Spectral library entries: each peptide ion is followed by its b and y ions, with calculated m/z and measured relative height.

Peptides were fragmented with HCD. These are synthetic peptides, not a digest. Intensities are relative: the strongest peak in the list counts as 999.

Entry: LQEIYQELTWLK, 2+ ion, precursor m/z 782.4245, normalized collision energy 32
147.113 116 y1
242.150 999 b2
260.197 152 y2
371.193 884 b3
446.276 293 y3
484.277 108 b4
540.790 18 y8(2+)
547.324 275 y4
647.340 34 b5
660.408 161 y5
775.398 14 b6
789.451 225 y6
904.441 21 b7
917.509 253 y7
1080.572 821 y8
1193.656 354 y9
1322.699 702 y10

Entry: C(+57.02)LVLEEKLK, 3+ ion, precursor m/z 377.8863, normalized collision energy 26
147.113 206 y1
194.650 12 y3(2+)
259.171 80 y4(2+)
260.197 187 y2
274.122 439 b2
323.692 46 y5(2+)
373.190 588 b3
380.234 574 y6(2+)
388.292 201 y3
429.768 528 y7(2+)
486.310 102 y8(2+)
493.273 9 b8(2+)
517.334 455 y4
615.317 30 b5
646.377 999 y5
759.461 776 y6
858.529 50 y7

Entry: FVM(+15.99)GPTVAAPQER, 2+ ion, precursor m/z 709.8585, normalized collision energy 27
175.119 41 y1
247.144 219 b2
304.162 21 y2
394.180 416 b3
432.220 13 y3
451.201 111 b4
484.762 170 y9(2+)
513.272 27 y10(2+)
529.273 513 y4
548.254 16 b5
586.790 453 y11(2+)
600.310 379 y5
636.324 80 y12(2+)
649.301 35 b6
671.347 960 y6
748.370 71 b7
770.416 175 y7
819.407 43 b8
871.463 80 y8
890.444 53 b9
968.516 516 y9
1025.537 999 y10
1172.573 209 y11

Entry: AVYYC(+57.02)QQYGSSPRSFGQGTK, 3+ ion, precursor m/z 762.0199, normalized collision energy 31
147.113 152 y1
171.113 341 b2
305.182 78 y3
334.176 387 b3
489.262 63 y9(2+)
490.262 94 y5
532.778 71 y10(2+)
604.805 316 y12(2+)
686.336 345 y13(2+)
750.365 406 y14(2+)
814.395 446 y15(2+)
894.410 999 y16(2+)
975.942 621 y17(2+)
1057.473 343 y18(2+)
1208.602 183 y12
1371.665 114 y13
1499.724 64 y14

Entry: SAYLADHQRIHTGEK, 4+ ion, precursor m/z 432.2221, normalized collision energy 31
147.113 535 y1
159.076 462 b2
286.145 42 y5(2+)
333.177 101 y3
369.200 55 y9(3+)
407.543 49 y10(3+)
431.222 181 y11(3+)
431.555 207 b11(3+)
434.225 246 y4
435.224 55 b4
468.916 260 y12(3+)
484.767 71 y8(2+)
523.271 246 y13(3+)
527.259 50 b14(3+)
553.297 433 y9(2+)
571.283 110 y5
610.810 239 y10(2+)
646.329 999 y11(2+)
646.828 567 b11(2+)
697.352 58 b12(2+)
702.871 594 y12(2+)

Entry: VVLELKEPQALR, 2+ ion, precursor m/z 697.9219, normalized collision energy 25
175.119 90 y1
199.144 291 b2
288.203 30 y2
312.228 170 b3
359.240 26 y3
421.248 30 y7(2+)
441.271 392 b4
477.790 103 y8(2+)
487.299 10 y4
542.311 190 y9(2+)
554.355 200 b5
584.352 651 y5
598.854 999 y10(2+)
648.388 195 y11(2+)
682.450 80 b6
713.394 685 y6
811.492 265 b7
841.489 576 y7
954.573 356 y8
1036.604 7 b9
1083.616 197 y9
1107.641 10 b10
1196.700 158 y10
1220.725 39 b11
1295.768 5 y11

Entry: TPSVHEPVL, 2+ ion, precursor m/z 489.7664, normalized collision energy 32
132.102 430 y1
199.108 277 b2
231.170 120 y2
261.637 36 b5(2+)
286.140 41 b3
326.158 309 b6(2+)
328.223 266 y3
374.685 999 b7(2+)
385.208 35 b4
424.219 103 b8(2+)
439.243 297 y8(2+)
457.266 37 y4
522.267 233 b5
594.325 72 y5
651.310 778 b6
693.393 16 y6
748.362 192 b7
780.425 171 y7
847.431 227 b8
877.478 102 y8

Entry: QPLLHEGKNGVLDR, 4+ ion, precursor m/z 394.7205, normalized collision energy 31
175.119 431 y1
202.119 35 y3(2+)
226.119 32 b2
251.653 7 y4(2+)
290.146 279 y2
375.532 271 y10(3+)
388.208 10 b7(2+)
401.233 25 y7(2+)
403.230 999 y3
413.226 83 y11(3+)
429.743 54 y8(2+)
450.921 42 y12(3+)
483.272 40 y13(3+)
494.265 86 y9(2+)
502.298 102 y4
559.320 302 y5
562.794 180 y10(2+)
619.336 50 y11(2+)
673.363 151 y6
675.878 22 y12(2+)
701.378 37 b13(2+)
775.410 42 b7
858.479 52 y8
987.522 33 y9

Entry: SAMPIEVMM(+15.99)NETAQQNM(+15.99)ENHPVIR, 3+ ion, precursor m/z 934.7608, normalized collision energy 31
159.076 221 b2
175.119 354 y1
288.203 88 y2
290.117 71 b3
387.170 60 b4
387.271 71 y3
484.324 999 y4
621.383 278 y5
627.306 44 y10(2+)
629.296 48 b6
726.854 53 y12(2+)
728.365 61 b7
735.426 126 y6
777.378 121 y13(2+)
841.899 86 y14(2+)
859.405 40 b8
864.469 132 y7
898.921 92 y15(2+)
972.439 69 y16(2+)
1006.441 126 b9
1037.959 141 y17(2+)
1087.493 61 y18(2+)
1125.547 126 y9
1152.014 137 y19(2+)
1208.556 66 y20(2+)
1253.606 106 y10
1257.083 69 y21(2+)
1381.664 95 y11
1452.701 62 y12
1553.749 61 y13

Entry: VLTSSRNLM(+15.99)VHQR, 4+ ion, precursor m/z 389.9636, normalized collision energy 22
175.119 5 y1
213.160 57 b2
220.622 9 y3(2+)
270.156 4 y4(2+)
303.178 13 y2
314.207 1 b3
343.674 4 y5(2+)
386.205 5 y9(3+)
400.216 4 y6(2+)
415.216 44 y10(3+)
440.236 29 y3
448.898 999 y11(3+)
486.593 341 y12(3+)
535.288 5 y8(2+)
539.305 22 y4
578.804 49 y9(2+)
622.320 145 y10(2+)
672.844 80 y11(2+)
686.340 3 y5

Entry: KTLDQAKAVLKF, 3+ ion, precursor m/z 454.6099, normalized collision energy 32
166.086 999 y1
230.150 56 b2
294.181 491 y2
329.182 13 b6(2+)
343.234 48 b3
353.237 35 y6(2+)
407.265 148 y3
428.748 155 b8(2+)
452.784 36 y8(2+)
458.261 191 b4
478.282 111 b9(2+)
506.334 71 y4
510.298 120 y9(2+)
534.824 52 b10(2+)
566.840 143 y10(2+)
577.371 196 y5
586.320 73 b5
598.872 40 b11(2+)
617.364 213 y11(2+)
657.357 204 b6
705.466 85 y6
776.503 67 y7
785.452 117 b7
856.489 82 b8
904.561 30 y8
955.557 85 b9
1019.588 94 y9
1068.641 57 b10

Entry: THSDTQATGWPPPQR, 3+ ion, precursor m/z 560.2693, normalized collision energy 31
175.119 18 y1
239.114 62 b2
249.145 105 y4(2+)
297.672 412 y5(2+)
371.162 17 b7(2+)
400.230 65 y3
421.686 11 b8(2+)
497.283 253 y4
542.221 36 b5
594.336 999 y5
670.279 88 b6
741.316 78 b7
780.415 49 y6
837.437 80 y7
842.364 79 b8
899.385 234 b9
1085.465 69 b10

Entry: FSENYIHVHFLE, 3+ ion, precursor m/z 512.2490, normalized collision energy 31
148.060 703 y1
235.108 406 b2
261.145 511 y2
364.150 12 b3
391.203 106 y6(2+)
408.213 108 y3
478.193 57 b4
495.738 53 b8(2+)
529.277 83 y8(2+)
545.272 474 y4
564.267 999 b9(2+)
586.298 216 y9(2+)
637.801 80 b10(2+)
641.257 85 b5
644.340 187 y5
650.820 111 y10(2+)
694.336 463 y11(2+)
694.343 463 b11(2+)
754.341 14 b6
781.399 604 y6
891.400 47 b7
894.483 286 y7
990.468 133 b8
1057.547 135 y8
1127.527 183 b9
1171.589 128 y9